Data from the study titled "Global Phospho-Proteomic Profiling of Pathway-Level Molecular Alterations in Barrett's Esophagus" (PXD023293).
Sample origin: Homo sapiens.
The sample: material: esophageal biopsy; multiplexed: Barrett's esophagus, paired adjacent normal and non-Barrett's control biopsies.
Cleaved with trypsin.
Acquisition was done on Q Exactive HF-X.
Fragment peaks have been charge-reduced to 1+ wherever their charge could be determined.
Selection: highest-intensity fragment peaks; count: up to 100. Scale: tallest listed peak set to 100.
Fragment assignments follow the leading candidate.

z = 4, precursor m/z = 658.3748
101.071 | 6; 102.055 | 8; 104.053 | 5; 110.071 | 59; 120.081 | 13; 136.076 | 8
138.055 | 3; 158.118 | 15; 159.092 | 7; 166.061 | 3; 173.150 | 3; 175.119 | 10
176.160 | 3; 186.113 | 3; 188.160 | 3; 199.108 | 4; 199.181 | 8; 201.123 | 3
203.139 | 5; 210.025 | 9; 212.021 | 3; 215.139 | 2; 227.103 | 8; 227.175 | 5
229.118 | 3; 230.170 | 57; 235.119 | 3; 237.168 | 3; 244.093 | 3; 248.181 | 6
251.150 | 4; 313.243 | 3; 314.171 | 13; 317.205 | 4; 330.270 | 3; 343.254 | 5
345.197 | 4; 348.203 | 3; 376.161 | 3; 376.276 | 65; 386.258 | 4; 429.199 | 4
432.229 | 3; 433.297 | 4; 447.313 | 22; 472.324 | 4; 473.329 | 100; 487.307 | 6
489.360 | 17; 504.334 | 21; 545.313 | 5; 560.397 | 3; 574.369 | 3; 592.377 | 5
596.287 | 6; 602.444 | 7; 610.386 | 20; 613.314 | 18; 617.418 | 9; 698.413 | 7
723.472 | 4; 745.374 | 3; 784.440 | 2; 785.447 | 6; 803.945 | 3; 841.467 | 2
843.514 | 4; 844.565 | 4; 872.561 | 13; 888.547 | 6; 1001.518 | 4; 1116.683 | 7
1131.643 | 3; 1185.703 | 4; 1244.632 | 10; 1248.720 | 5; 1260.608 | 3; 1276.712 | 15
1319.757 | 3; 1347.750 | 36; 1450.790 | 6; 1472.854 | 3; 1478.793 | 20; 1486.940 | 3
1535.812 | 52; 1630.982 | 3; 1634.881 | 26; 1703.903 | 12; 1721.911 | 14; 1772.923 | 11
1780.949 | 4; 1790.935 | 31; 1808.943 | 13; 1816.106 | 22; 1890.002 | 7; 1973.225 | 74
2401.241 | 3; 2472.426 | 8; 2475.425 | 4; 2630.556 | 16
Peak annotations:
| m/z | ion |
|---|---|
| 473.33 | y(2) |
| 376.28 | y(1) |
| 110.07 | immonium H |
| 230.17 | cleaved tag |
| 1535.81 | b(10) |
| 1347.75 | b(8) |
| 1790.94 | b(13)-18 |
| 1634.88 | b(11) |
| 610.39 | y(3) |
| 1478.79 | b(9) |
| 1276.71 | b(7) |
| 1721.91 | b(12) |
| 872.56 | b(4) |
| 1808.94 | b(13) |
| 120.08 | immonium F |
| 1703.90 | b(12)-18 |
| 1116.68 | b(6) |
| 1890.00 | b(14)-18 |
| 1450.79 | a(9) |
| 592.38 | y(3)-18 |
| 1248.72 | a(7) |
| 104.05 | immonium M |
| 844.57 | a(4) |
| 345.20 | b(1) |
| 317.21 | a(1) |
| 251.15 | IH internal |
| 723.47 | y(4) |
| 1780.95 | a(13) |
| 1319.76 | a(8) |
| 237.17 | y(2)(2+) |
| 348.20 | IHP internal |
| 235.12 | HP internal |
Candidate: [TMT6plex]-DGK[TMT6plex]LPFC[Carbamidomethyl]AMGVSSVIHPK[TMT6plex]
Reliability: 0.99
PTMs: a TMT 6/10/11-plex tag on the N-terminus, a TMT 6/10/11-plex tag on K3, carbamidomethylation on C7 and a TMT 6/10/11-plex tag on K18
Precursor mass error: +0.3 ppm
Bonds covered: 14 of 17
Order not fixed by the main ion series: G2-L4, P5-F6